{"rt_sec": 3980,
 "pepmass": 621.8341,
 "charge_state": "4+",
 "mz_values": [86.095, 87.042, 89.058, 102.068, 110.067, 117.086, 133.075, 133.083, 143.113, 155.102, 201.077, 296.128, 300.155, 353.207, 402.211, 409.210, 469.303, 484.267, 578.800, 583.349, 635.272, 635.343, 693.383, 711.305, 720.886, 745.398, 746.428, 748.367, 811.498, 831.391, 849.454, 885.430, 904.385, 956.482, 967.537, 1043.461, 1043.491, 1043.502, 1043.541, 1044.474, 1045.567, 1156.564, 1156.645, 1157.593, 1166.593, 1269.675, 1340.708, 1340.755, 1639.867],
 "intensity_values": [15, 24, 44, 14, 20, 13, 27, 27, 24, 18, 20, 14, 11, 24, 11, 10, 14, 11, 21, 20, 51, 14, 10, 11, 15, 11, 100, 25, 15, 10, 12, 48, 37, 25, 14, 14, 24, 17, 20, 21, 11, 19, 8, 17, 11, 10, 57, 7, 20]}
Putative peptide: [+57.0215]-GIKLNYVEAVALISAHIMEEAR
How sure: 55%
Next best: GIK[+57.0215]LNYVEAVALISAHIMEEAR, 15%
Observed mass: 2483.307 Da
What each peak is (top candidate):
| m/z | ion |
|---|---|
| 635.272 | y5 |
| 748.367 | y6 |
| 885.430 | y7 |
| 956.482 | y8 |
| 1043.491 | y9 |
| 1156.564 | y10 |
| 578.800 | y10^2 |
| 1269.675 | y11 |
| 635.343 | y11^2 |
| 1340.708 | y12 |
| 1639.867 | y15 |
| 469.303 | b4 |
| 583.349 | b5 |
| 746.428 | b6 |
| 1045.567 | b9 |
| 300.155 | int VEA |
| 86.095 | immonium L/I |

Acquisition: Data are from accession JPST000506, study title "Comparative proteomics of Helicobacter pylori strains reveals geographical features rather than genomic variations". Sample conditions: organism: Helicobacter pylori. The proteins had been digested by trypsin.